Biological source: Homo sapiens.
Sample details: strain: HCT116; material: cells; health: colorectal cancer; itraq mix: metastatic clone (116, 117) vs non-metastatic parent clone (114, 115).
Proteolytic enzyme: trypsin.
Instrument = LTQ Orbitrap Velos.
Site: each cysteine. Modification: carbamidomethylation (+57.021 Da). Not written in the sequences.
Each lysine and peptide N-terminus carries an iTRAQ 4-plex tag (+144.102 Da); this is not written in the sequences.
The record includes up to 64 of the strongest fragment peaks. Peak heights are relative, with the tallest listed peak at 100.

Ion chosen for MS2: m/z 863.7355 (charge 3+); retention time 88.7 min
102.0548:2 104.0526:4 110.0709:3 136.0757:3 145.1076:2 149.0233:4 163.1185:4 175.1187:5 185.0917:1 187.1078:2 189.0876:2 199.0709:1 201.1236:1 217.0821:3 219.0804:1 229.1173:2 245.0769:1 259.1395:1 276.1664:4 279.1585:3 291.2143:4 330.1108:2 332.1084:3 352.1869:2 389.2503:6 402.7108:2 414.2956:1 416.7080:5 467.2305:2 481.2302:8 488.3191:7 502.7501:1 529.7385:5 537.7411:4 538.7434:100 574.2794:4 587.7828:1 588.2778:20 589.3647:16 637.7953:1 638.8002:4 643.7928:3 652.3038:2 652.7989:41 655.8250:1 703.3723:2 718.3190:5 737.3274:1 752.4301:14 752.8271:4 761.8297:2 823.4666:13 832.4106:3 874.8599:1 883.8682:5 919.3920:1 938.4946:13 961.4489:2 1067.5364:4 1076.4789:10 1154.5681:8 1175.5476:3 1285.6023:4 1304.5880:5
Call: IRCEEEDVEMSEDAYTVLTR (99%)
Modifications: only the fixed ones
Calculated mass: 2588.1856 Da
Mass error: -0.4 ppm
Share of listed intensity explained: 88%
Source protein: RuvB-like 2 (RUVBL2, Q9Y230)
Observed mass: 2588.185 Da
Order not fixed by the main ion series: I1-R2, C3-E4
Fragment assignments: 175.1187 y1, 276.1664 y2, 389.2503 y3, 488.3191 y4, 589.3647 y5, 752.4301 y6, 823.4666 y7, 938.4946 y8, 1067.5364 y9, 1154.5681 y10, 1285.6023 y11, 414.2956 b2, 703.3723 b4, 352.1869 b4(2+), 832.4106 b5, 416.7080 b5(2+), 961.4489 b6, 481.2302 b6(2+), 1076.4789 b7, 538.7434 b7(2+), 1175.5476 b8, 588.2778 b8(2+), 1304.5880 b9, 652.7989 b9(2+), 718.3190 b10(2+), 761.8297 b11(2+), 883.8682 b13(2+), 919.3920 b14(2+), 259.1395 y2-17, 529.7385 b7-18(2+), 643.7928 b9-18(2+), 752.8271 b11-18(2+), 874.8599 b13-18(2+), 189.0876 SE-28 internal, 199.0709 SE-18 internal, 201.1236 TV internal, 217.0821 SE internal, 219.0804 MS internal, 229.1173 VE internal, 245.0769 ED internal, 332.1084 SED internal, 102.0548 E immonium, 104.0526 M immonium, 136.0757 Y immonium, 145.1076 tag ion